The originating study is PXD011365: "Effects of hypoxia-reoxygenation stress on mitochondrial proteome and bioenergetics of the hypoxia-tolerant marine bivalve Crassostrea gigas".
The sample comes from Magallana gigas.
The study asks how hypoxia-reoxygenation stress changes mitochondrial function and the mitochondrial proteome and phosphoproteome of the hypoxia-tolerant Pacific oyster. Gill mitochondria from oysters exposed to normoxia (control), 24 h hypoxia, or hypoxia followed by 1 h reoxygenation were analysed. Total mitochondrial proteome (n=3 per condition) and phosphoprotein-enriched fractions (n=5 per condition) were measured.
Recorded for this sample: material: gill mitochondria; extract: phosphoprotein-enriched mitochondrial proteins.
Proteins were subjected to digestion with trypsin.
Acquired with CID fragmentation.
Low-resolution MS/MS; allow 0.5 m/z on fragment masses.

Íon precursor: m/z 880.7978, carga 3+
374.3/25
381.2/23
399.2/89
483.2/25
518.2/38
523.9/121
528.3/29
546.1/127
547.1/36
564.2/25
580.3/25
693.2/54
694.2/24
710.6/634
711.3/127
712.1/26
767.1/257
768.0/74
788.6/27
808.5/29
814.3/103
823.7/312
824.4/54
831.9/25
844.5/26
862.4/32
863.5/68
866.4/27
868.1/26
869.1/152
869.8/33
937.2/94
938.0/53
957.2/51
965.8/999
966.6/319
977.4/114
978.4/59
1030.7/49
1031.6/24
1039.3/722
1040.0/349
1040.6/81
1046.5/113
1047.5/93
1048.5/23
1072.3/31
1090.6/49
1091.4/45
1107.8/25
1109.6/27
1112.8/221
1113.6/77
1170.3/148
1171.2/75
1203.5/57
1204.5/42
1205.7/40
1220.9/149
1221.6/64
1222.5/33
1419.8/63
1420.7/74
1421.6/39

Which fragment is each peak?
ion	m/z
y9	1046.5
y9++	523.9
y10++	580.3
y12	1419.8
y12++	710.6
y13++	767.1
y14++	823.7
y16++	937.2
y17++	965.8
y18++	1039.3
y19++	1112.8
y20++	1170.3
y21++	1220.9
b5	564.2
b6	711.3
b11	1221.6
b4-H2O	399.2
b5-H2O	546.1
b9-H2O	977.4
y21+++ or y14-H2O++	814.3
b5-H2O M+1	547.1
b6 M+1	712.1
y9 M+1	1047.5
b11 M+1	1222.5

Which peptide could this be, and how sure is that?
1) EATDFFGNLLLPYIPDMLKFPAK - confident, 99%

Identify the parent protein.
Saccharopine dehydrogenase (NAD(+), L-glutamate-forming) (A0A8W8LL21), residues 457 to 479 (not unique: other genes encoding it, 1).

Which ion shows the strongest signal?
m/z 965.8 is labelled y17++, which refers to the last 17 residues (GNLLLPYIPDMLKFPAK), charge 2+.

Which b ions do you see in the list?
b5, b6 and b11.

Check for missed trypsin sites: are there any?
It contains 1, located after K19.